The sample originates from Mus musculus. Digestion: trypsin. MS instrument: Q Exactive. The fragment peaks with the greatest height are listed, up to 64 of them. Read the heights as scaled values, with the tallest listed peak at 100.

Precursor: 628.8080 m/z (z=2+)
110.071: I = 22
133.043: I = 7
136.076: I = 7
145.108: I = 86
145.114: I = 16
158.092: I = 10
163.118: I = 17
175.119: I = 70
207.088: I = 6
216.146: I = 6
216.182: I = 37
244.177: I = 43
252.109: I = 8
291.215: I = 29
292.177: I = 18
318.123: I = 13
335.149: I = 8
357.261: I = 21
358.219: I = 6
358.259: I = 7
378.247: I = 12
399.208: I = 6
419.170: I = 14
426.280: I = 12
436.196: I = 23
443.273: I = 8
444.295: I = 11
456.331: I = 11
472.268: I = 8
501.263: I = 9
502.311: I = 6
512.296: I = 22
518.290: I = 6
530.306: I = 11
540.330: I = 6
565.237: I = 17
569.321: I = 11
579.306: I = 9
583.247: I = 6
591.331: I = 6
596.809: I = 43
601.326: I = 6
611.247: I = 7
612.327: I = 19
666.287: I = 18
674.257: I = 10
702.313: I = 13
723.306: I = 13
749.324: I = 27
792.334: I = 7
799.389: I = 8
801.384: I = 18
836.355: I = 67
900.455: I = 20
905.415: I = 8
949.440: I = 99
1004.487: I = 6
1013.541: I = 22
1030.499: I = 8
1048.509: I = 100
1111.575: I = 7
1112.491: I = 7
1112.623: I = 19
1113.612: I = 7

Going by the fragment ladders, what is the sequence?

The 2+ precursor at m/z 628.8080 corresponds to a neutral mass of 1255.601 Da.

Stepping through the y ions from the C-terminus, beginning from water plus a proton (19.018):
y1 175.119: +156.101 = R
y2 335.149: +160.030 = C(+57.02)
y3 436.196: +101.047 = T
y4 565.237: +129.041 = E
y5 666.287: +101.050 = T
Remainder from the last y ion to MH+: 590.32 = an unread stretch

The b series goes from the N-terminus, and its starting value is a proton (1.007):
b1 244.177: +243.170 = V with the terminal +144.10
b2 357.261: +113.084 = L/I
b3 444.295: +87.034 = S
b4 591.331: +147.036 = M(+15.99)

With a calculated mass of 1255.602 Da, (+144.10)-VLSM(+15.99)TETC(+57.02)R is the matched peptide. The steps do not tell L from I, so the letters chosen there are not shown by the ladders.

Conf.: 99%
Assignments: 133.043 Imm-C(cam) | 145.108 cleaved tag | 158.092 y(1)-NH3 | 175.119 y(1) | 216.182 a(1) | 244.177 b(1) | 318.123 y(2)-NH3 | 335.149 y(2) | 357.261 b(2) | 419.170 y(3)-NH3 | 426.280 b(3)-H2O | 436.196 y(3) | 444.295 b(3) | 565.237 y(4) | 591.331 b(4) | 596.809 parent-CH4SO^2+ | 666.287 y(5) | 749.324 y(6)-CH4SO | 836.355 y(7)-CH4SO | 949.440 y(8)-CH4SO